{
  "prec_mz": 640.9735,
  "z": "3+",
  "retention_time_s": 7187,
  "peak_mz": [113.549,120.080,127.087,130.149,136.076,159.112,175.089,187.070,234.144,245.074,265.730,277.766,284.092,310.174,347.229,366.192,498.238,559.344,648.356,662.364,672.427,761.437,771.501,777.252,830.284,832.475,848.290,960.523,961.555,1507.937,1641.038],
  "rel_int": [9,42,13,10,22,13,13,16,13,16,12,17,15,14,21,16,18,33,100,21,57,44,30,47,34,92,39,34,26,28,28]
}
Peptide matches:
1. ADGSDESDAIQAISDVLSK (confidence 99%)
Matched intensity: 51% | Bond coverage: 9 of 18 | Precursor neutral mass: 1919.899 Da | Residues whose order the peaks leave open: A1-D2, G3-D8, S14-V16, S18-K19
Annotation: 187.07 b2, 234.14 y2, 245.07 internal DE, 347.23 y3, 648.36 y6, 761.44 y7, 777.25 b8, 830.28 b9-H2O, 832.48 y8, 848.29 b9, 960.52 y9

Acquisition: The sample derives from Staphylococcus aureus. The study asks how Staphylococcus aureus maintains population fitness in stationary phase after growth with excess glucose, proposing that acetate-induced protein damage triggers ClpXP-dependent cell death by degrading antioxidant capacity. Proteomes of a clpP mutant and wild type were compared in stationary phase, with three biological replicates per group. The protein sample was treated with trypsin for digestion. Instrument | Orbitrap Fusion Lumos.